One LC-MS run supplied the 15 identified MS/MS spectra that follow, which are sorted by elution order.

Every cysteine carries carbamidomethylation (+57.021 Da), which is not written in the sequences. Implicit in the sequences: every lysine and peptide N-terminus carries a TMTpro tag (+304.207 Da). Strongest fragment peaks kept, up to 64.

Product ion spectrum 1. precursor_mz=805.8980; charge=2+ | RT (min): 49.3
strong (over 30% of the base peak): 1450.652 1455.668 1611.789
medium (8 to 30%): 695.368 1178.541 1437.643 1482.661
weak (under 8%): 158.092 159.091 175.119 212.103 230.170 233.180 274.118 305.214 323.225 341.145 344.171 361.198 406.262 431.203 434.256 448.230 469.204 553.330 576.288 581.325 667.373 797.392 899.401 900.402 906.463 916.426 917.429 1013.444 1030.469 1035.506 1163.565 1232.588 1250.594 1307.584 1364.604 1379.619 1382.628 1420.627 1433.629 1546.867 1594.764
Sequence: EFNPNEQSWR
Confidence: 99%
Other contenders: -
Molecular formula: C65[13C]7H104N18[15N]2O22
Matched intensity: 21%
What each peak is:
- 158.092: y1-NH3
- 159.091: imm. W
- 175.119: y1
- 305.214: tag ion
- 341.145: internal PNE
- 344.171: y2-NH3
- 361.198: y2
- 406.262: a1
- 431.203: y3-NH3
- 434.256: b1
- 448.230: y3
- 469.204: internal PNEQ
- 553.330: a2
- 576.288: y4
- 581.325: b2
- 667.373: a3
- 695.368: b3
- 899.401: y7-NH3
- 906.463: b5
- 916.426: y7
- 1013.444: y8-NH3
- 1030.469: y8
- 1035.506: b6
- 1163.565: b7
- 1232.588: b8-H2O
- 1250.594: b8

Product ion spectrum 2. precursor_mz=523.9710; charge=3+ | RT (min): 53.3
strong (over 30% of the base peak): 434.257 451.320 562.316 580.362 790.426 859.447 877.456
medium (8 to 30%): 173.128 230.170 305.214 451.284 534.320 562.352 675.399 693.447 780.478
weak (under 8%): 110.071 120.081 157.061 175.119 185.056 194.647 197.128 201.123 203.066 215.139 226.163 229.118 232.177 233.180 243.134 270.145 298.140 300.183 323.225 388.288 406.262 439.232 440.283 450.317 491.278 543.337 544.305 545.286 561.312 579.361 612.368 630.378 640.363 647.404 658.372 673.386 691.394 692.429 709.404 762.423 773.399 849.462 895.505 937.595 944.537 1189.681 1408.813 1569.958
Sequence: EQLDSLEK
Confidence: 99%
Other contenders: -
Molecular formula: C56[13C]14H118N12[15N]4O23
Matched intensity: 82%
What each peak is:
- 173.128: internal SL-CO
- 185.056: internal DS-H2O
- 201.123: internal SL
- 203.066: internal DS
- 215.139: internal LE-CO
- 226.163: y1 2+
- 229.118: internal LD
- 243.134: internal LE
- 305.214: tag ion
- 406.262: a1
- 434.257: b1
- 451.320: y1
- 534.320: a2
- 544.305: b2-H2O
- 545.286: b2-NH3
- 562.316: b2
- 562.352: y2-H2O
- 580.362: y2
- 647.404: a3
- 658.372: b3-NH3
- 675.399: b3
- 693.447: y3
- 773.399: b4-NH3
- 780.478: y4
- 790.426: b4
- 849.462: a5
- 859.447: b5-H2O
- 877.456: b5
- 895.505: y5

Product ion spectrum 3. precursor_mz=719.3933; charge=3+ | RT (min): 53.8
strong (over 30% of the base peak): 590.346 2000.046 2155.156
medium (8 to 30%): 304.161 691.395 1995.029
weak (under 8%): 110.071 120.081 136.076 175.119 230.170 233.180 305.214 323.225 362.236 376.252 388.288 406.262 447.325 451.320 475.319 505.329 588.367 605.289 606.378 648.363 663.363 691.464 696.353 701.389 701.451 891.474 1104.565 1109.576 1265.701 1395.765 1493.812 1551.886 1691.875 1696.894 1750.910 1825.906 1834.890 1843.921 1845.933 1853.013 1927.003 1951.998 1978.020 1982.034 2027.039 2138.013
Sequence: TGAELDIKDVSDER
Confidence: 90%
Other contenders: -
Molecular formula: C79[13C]14H156N20[15N]4O33
Matched intensity: 15%
What each peak is:
- 175.119: y1
- 304.161: y2
- 305.214: tag ion
- 406.262: b1
- 605.289: y5
- 663.363: b4
- 891.474: b6
- 1265.701: y8
- 1493.812: y10
- 1551.886: b9
- 1750.910: y13
- 1853.013: b12

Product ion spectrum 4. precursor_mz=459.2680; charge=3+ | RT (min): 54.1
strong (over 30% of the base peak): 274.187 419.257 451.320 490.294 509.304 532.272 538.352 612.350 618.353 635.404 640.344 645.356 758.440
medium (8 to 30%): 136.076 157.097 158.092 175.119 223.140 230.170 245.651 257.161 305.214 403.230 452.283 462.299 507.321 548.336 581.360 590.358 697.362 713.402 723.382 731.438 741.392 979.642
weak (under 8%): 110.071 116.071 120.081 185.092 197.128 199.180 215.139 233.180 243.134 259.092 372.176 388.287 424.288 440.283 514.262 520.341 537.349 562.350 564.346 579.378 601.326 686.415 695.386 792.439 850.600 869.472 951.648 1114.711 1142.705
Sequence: NAQLLEEVR
Confidence: 99%
Other contenders: -
Molecular formula: C53[13C]7H103N15[15N]2O19
Matched intensity: 40%
What each peak is:
- 158.092: y1-NH3
- 175.119: y1
- 257.161: y2-NH3
- 274.187: y2
- 305.214: tag ion
- 372.176: internal LEE
- 403.230: y3
- 419.257: b1
- 462.299: a2
- 490.294: b2
- 514.262: y4-H2O
- 532.272: y4
- 590.358: a3
- 601.326: b3-NH3
- 618.353: b3
- 645.356: y5
- 731.438: b4
- 758.440: y6
- 869.472: y7-NH3

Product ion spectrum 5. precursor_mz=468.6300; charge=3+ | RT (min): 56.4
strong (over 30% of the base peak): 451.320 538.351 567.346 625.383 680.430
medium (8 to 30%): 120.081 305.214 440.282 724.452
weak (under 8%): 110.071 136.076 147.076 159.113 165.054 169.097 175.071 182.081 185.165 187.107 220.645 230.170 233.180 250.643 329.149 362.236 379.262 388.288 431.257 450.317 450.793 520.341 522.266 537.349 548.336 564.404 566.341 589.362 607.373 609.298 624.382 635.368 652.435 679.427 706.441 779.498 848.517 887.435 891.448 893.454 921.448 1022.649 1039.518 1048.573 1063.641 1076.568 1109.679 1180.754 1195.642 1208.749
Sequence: YVIVSSK
Confidence: 99%
Other contenders: -
Molecular formula: C53[13C]14H112N10[15N]4O17
Matched intensity: 76%
What each peak is:
- 136.076: imm. Y
- 147.076: internal SS-CO
- 159.113: internal VS-CO
- 169.097: internal VS-H2O
- 175.071: internal SS
- 187.107: internal VS
- 305.214: tag ion
- 440.282: a1
- 451.320: y1
- 520.341: y2-H2O
- 538.351: y2
- 567.346: b2
- 607.373: y3-H2O
- 625.383: y3
- 652.435: a3
- 680.430: b3
- 706.441: y4-H2O
- 724.452: y4
- 779.498: b4
- 848.517: b5-H2O

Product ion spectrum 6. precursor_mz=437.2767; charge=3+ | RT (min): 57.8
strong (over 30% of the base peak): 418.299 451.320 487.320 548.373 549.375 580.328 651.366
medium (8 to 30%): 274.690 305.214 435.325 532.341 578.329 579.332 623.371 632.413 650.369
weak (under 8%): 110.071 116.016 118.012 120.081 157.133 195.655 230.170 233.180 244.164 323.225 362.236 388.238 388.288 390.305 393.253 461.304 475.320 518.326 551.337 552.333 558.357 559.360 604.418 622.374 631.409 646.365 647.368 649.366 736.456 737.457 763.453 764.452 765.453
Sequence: GLGVMPK
Confidence: 99%
Other contenders: -
Molecular formula: C47[13C]14H106N10[15N]4O14S
Matched intensity: 24%
What each peak is:
- 274.690: y2 2+
- 305.214: tag ion
- 362.236: b1
- 451.320: y1
- 475.320: b2
- 532.341: b3
- 548.373: y2
- 631.409: b4

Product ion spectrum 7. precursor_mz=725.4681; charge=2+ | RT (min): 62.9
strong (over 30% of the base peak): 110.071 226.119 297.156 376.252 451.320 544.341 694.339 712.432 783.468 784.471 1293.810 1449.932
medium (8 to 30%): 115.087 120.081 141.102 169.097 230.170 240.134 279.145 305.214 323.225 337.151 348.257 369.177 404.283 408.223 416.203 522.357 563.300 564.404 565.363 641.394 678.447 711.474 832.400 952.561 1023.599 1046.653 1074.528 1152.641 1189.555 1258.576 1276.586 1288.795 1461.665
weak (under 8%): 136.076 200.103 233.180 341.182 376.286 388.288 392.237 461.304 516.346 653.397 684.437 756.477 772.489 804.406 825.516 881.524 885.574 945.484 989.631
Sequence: VGPTILNK
Confidence: 90%
Other contenders: -
Molecular formula: C54[13C]14H118N12[15N]4O17
Matched intensity: 22%
What each peak is:
- 305.214: tag ion
- 376.286: a1
- 404.283: b1
- 451.320: y1
- 461.304: b2
- 565.363: y2
- 641.394: b4-H2O
- 678.447: y3
- 772.489: b5
- 885.574: b6
- 989.631: y6
- 1046.653: y7
- 1449.932: precursor

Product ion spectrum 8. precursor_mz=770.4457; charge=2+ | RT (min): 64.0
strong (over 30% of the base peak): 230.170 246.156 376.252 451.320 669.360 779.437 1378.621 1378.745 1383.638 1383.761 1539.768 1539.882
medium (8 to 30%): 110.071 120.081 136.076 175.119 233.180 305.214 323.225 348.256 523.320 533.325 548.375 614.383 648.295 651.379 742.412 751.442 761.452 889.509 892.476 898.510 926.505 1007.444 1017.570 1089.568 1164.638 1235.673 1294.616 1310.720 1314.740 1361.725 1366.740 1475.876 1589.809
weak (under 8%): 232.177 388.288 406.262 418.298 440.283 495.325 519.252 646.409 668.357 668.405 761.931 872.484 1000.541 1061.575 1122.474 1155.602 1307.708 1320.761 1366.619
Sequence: AFQQFYK
Confidence: 99%
Other contenders: -
Molecular formula: C62[13C]14H112N12[15N]4O17
Matched intensity: 39%
What each peak is:
- 120.081: imm. F
- 136.076: imm. Y
- 305.214: tag ion
- 348.256: a1
- 376.252: b1
- 451.320: y1
- 495.325: a2
- 523.320: b2
- 614.383: y2
- 651.379: b3
- 751.442: a4
- 761.452: y3
- 761.931: precursor-NH3 2+
- 779.437: b4
- 872.484: y4-NH3
- 889.509: y4
- 898.510: a5
- 926.505: b5
- 1000.541: y5-NH3
- 1017.570: y5
- 1061.575: a6
- 1089.568: b6
- 1164.638: y6
- 1539.882: precursor
Probable second peptide in the scan: LDLMDEGTDAR, 2+, precursor 770.39. Ions: y1 175.119, y2 246.156, y5 519.252, b2 533.325, b3 646.409, y6 648.295, b5 892.476, y9 1007.444, y10 1122.474, b9 1294.616

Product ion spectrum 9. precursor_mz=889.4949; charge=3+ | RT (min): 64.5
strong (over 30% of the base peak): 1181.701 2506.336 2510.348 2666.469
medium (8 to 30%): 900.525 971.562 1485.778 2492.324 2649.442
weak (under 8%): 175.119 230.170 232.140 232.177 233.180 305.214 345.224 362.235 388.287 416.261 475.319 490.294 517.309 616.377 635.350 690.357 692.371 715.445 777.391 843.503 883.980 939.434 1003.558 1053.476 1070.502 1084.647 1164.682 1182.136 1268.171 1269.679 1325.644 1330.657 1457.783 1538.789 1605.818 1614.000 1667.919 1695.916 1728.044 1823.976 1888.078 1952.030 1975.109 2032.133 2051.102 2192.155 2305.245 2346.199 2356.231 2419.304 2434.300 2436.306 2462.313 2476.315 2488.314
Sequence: GLCGSCNKPIAGQVVTALGR
Confidence: 99%
Other contenders: -
Molecular formula: C101[13C]14H198N30[15N]4O33S2
Matched intensity: 55%
What each peak is:
- 175.119: y1
- 232.140: y2
- 305.214: tag ion
- 345.224: y3
- 362.235: b1
- 416.261: y4
- 475.319: b2
- 517.309: y5
- 616.377: y6
- 635.350: b3
- 692.371: b4
- 715.445: y7
- 843.503: y8
- 883.980: b11 2+
- 900.525: y9
- 939.434: b6
- 971.562: y10
- 1053.476: b7
- 1084.647: y11
- 1164.682: y12-NH3
- 1181.701: y12
- 1457.783: a8
- 1485.778: b8
- 1614.000: y13
- 1667.919: a10
- 1695.916: b10
- 1728.044: y14
- 1823.976: b12
- 1888.078: y15
- 1952.030: b13
- 1975.109: y16
- 2032.133: y17
- 2051.102: b14
- 2192.155: y18
- 2305.245: y19
- 2666.469: precursor

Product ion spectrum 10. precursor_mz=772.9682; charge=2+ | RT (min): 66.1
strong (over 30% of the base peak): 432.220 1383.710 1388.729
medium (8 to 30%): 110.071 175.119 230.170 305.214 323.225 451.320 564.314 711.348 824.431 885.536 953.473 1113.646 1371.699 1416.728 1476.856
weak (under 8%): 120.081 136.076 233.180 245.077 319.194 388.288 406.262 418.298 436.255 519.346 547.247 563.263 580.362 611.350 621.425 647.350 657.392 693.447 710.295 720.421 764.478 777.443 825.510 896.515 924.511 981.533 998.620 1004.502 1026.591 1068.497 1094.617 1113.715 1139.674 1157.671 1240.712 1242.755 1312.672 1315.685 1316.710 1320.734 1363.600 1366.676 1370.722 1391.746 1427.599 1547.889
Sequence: TISNGFGLK
Confidence: 90%
Other contenders: -
Molecular formula: C58[13C]14H119N13[15N]4O19
Matched intensity: 16%
What each peak is:
- 120.081: imm. F
- 305.214: tag ion
- 406.262: b1
- 451.320: y1
- 519.346: b2
- 621.425: y3
- 720.421: b4
- 777.443: b5
- 825.510: y5
- 896.515: a6
- 924.511: b6
- 981.533: b7
- 1026.591: y7
- 1094.617: b8
- 1139.674: y8

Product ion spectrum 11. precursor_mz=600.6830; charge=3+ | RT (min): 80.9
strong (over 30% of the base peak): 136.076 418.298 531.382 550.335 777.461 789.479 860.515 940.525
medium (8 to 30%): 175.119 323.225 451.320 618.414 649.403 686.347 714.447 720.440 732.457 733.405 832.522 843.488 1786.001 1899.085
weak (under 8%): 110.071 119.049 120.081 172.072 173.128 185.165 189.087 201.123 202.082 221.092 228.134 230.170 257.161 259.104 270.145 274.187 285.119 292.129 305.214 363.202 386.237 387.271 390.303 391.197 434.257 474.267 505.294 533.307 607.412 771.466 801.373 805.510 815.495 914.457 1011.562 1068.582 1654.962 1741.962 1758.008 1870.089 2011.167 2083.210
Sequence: LISNGAYGAVYLVR
Confidence: 99%
Other contenders: -
Molecular formula: C77[13C]7H135N19[15N]2O22
Matched intensity: 78%
What each peak is:
- 136.076: imm. Y
- 172.072: internal NG
- 173.128: internal IS-CO
- 175.119: y1
- 201.123: internal IS
- 202.082: internal SN
- 221.092: internal YG
- 228.134: internal GAV
- 257.161: y2-NH3
- 259.104: internal SNG
- 274.187: y2
- 292.129: internal GAY
- 305.214: tag ion
- 387.271: y3
- 390.303: a1
- 391.197: internal YGAV
- 418.298: b1
- 531.382: b2
- 533.307: y4-NH3
- 550.335: y4
- 618.414: b3
- 649.403: y5
- 714.447: b4-H2O
- 720.440: y6
- 732.457: b4
- 771.466: b5-H2O
- 777.461: y7
- 789.479: b5
- 832.522: a6
- 843.488: b6-NH3
- 860.515: b6
- 940.525: y8
- 1011.562: y9
- 1068.582: y10

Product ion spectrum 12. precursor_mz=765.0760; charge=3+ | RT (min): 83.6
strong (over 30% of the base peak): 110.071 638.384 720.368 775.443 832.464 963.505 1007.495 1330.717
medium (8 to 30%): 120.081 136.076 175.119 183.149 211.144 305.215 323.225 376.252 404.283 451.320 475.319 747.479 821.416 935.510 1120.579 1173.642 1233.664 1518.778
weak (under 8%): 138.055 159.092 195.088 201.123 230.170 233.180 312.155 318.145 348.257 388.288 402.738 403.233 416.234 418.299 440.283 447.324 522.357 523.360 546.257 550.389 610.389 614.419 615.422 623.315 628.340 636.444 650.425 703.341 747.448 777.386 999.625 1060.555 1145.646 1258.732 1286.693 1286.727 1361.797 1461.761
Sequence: AVYHGMPLIWTPGYLDR
Confidence: 99%
Other contenders: -
Molecular formula: C102[13C]7H162N24[15N]2O26S
Matched intensity: 79%
What each peak is:
- 110.071: imm. H
- 136.076: imm. Y
- 159.092: imm. W
- 175.119: y1
- 183.149: internal PL-CO
- 195.088: internal HG
- 211.144: internal PL
- 305.215: tag ion
- 318.145: internal PGY
- 348.257: a1
- 376.252: b1
- 403.233: y3
- 447.324: a2
- 475.319: b2
- 546.257: internal PGYLD
- 610.389: a3
- 623.315: y5
- 638.384: b3
- 703.341: y6-NH3
- 720.368: y6
- 747.448: a4
- 775.443: b4
- 821.416: y7
- 832.464: b5
- 935.510: a6
- 963.505: b6
- 1007.495: y8
- 1060.555: b7
- 1120.579: y9
- 1145.646: a8
- 1173.642: b8
- 1233.664: y10
- 1258.732: a9
- 1286.727: b9
- 1330.717: y11
- 1461.761: y12
- 1518.778: y13

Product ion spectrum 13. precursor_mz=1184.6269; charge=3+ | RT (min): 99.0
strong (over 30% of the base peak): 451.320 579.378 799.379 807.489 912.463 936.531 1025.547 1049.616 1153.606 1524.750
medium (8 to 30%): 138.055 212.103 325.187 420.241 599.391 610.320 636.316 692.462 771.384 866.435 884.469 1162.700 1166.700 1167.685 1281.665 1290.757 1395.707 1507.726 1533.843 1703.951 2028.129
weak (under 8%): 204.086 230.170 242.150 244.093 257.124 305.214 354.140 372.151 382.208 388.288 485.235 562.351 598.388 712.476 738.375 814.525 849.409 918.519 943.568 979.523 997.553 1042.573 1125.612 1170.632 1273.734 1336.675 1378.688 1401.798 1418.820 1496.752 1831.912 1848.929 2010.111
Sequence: DSEYLLQQNEPNLGLDQQLLEDLQK
Confidence: 99%
Other contenders: -
Molecular formula: C143[13C]14H253N35[15N]4O53
Matched intensity: 87%
What each peak is:
- 212.103: internal PN
- 242.150: internal LQ
- 244.093: internal NE
- 257.124: internal QQ
- 305.214: tag ion
- 325.187: internal PNL
- 354.140: internal QNE-H2O
- 372.151: internal QNE
- 382.208: internal PNLG
- 420.241: b1
- 451.320: y1
- 485.235: internal LDQQ
- 562.351: y2-NH3
- 579.378: y2
- 610.320: internal PNLGLD
- 636.316: b3
- 692.462: y3
- 771.384: a4
- 799.379: b4
- 807.489: y4
- 884.469: a5
- 912.463: b5
- 918.519: y5-H2O
- 936.531: y5
- 997.553: a6
- 1025.547: b6
- 1049.616: y6
- 1125.612: a7
- 1153.606: b7
- 1162.700: y7
- 1273.734: y8-NH3
- 1281.665: b8
- 1290.757: y8
- 1378.688: b9-NH3
- 1395.707: b9
- 1401.798: y9-NH3
- 1418.820: y9
- 1496.752: a10
- 1507.726: b10-NH3
- 1524.750: b10
- 1533.843: y10
- 1703.951: y12
- 1831.912: b13-NH3
- 1848.929: b13
- 2010.111: y15-H2O
- 2028.129: y15

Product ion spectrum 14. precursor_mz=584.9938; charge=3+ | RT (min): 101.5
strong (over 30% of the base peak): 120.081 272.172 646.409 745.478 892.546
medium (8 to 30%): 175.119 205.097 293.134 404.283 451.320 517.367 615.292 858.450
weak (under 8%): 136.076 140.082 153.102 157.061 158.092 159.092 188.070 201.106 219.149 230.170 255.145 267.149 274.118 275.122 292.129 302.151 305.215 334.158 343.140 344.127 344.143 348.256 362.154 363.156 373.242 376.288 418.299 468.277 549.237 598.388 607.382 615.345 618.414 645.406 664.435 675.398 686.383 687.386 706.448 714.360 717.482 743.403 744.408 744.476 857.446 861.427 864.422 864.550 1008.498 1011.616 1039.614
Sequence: VLEVFFVPMDPR
Confidence: 99%
Other contenders: -
Molecular formula: C77[13C]7H130N16[15N]2O20S
Matched intensity: 76%
What each peak is:
- 120.081: imm. F
- 158.092: y1-NH3
- 175.119: y1
- 255.145: y2-NH3
- 272.172: y2
- 305.215: tag ion
- 344.127: internal PMD
- 376.288: a1
- 404.283: b1
- 517.367: b2
- 615.292: y5
- 618.414: a3
- 646.409: b3
- 714.360: y6
- 717.482: a4
- 745.478: b4
- 861.427: y7
- 864.550: a5
- 892.546: b5
- 1008.498: y8
- 1011.616: a6
- 1039.614: b6

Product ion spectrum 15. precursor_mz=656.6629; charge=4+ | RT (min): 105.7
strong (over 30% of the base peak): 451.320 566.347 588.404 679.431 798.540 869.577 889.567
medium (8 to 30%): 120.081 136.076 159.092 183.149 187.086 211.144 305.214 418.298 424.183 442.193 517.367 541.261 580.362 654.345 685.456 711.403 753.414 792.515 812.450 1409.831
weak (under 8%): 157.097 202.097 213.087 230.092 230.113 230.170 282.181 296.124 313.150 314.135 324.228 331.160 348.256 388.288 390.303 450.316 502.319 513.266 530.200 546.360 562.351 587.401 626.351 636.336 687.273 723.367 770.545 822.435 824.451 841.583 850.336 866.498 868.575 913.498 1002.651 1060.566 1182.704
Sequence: LVAPLAPDTQVLVIPLLDK
Confidence: 99%
Other contenders: -
Molecular formula: C111[13C]14H213N23[15N]4O32
Matched intensity: 72%
What each peak is:
- 183.149: internal PL-CO
- 211.144: internal PL
- 213.087: internal PD
- 230.113: internal TQ
- 282.181: internal APL
- 296.124: internal PDT-H2O
- 305.214: tag ion
- 314.135: internal PDT
- 324.228: internal IPL
- 390.303: a1
- 418.298: b1
- 442.193: internal PDTQ
- 451.320: y1
- 517.367: b2
- 541.261: internal PDTQV
- 566.347: y2
- 588.404: b3
- 654.345: internal PDTQVL
- 679.431: y3
- 685.456: b4
- 770.545: a5
- 792.515: y4
- 798.540: b5
- 841.583: a6
- 869.577: b6
- 889.567: y5
- 1002.651: y6
- 1182.704: b9
- 1409.831: b11

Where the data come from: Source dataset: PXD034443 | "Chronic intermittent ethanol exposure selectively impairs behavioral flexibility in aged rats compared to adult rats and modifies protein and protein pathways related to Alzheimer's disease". Biological source: Rattus norvegicus. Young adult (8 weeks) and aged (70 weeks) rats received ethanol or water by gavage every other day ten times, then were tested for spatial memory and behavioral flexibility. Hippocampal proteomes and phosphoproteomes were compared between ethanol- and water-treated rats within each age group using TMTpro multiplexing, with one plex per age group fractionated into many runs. The sample: material: hippocampus; time: young adult (8 weeks old at start); tmt mix: ethanol gavage and water gavage rats; fraction: 17. The proteins were cleaved with trypsin. Measurements were performed with Q Exactive HF as the instrument.